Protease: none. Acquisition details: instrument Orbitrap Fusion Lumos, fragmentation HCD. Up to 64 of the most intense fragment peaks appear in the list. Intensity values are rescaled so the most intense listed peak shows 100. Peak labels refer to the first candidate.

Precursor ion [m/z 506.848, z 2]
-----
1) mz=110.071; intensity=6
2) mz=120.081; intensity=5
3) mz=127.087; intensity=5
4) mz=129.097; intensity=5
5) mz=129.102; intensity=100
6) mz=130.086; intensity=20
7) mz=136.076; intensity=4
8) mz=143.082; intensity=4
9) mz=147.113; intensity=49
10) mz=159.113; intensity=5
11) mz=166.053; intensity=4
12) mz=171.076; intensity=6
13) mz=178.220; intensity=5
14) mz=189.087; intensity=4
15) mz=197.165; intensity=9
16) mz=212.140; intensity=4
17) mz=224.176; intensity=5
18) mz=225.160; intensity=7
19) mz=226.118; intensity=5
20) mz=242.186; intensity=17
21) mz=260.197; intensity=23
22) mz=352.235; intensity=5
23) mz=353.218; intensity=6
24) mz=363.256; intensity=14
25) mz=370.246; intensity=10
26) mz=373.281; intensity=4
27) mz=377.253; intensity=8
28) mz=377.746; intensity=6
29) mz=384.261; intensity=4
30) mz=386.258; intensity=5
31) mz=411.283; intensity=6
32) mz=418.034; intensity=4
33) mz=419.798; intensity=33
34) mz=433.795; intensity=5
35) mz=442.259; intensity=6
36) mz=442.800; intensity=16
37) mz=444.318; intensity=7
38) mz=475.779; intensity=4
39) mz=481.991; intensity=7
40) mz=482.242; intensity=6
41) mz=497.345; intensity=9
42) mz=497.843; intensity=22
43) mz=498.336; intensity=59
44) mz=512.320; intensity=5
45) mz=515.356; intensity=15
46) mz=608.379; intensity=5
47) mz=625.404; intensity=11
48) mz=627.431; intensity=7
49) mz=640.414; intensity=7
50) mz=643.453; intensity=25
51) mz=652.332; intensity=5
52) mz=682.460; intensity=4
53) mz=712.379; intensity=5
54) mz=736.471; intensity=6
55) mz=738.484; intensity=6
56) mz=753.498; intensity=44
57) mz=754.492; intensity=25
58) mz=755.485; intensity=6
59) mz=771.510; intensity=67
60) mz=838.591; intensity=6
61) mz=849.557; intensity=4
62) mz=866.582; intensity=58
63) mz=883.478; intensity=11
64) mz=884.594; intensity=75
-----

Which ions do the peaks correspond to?
- y1-H2O+, 129.10
- y1-NH3+, 130.09
- AA internal, 143.08
- y1+, 147.11
- b2-H2O+, 224.18
- b2-NH3+, 225.16
- b2+, 242.19
- y2+, 260.20
- b3-H2O+, 352.24
- b3-NH3+, 353.22
- b3+, 370.25
- y3+, 373.28
- b7++, 377.25
- y7-NH3++, 377.75
- KAAL internal, 384.26
- y7++, 386.26
- b8++, 433.80
- y8++, 442.80
- y4+, 444.32
- prec-H2O++, 497.84
- b4+, 498.34
- y5+, 515.36
- b6+, 640.41
- y6+, 643.45
- b7-NH3+, 736.47
- b7+, 753.50
- y7+, 771.51
- a8+, 838.59
- b8-NH3+, 849.56
- b8+, 866.58
- y8+, 884.59

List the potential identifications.
KLQKAALLK
Posterior probability: 99%
Not ruled out: none

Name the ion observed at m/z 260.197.
Peak m/z 260.197 -> y2+: the last 2 residues (LK), charge 1+.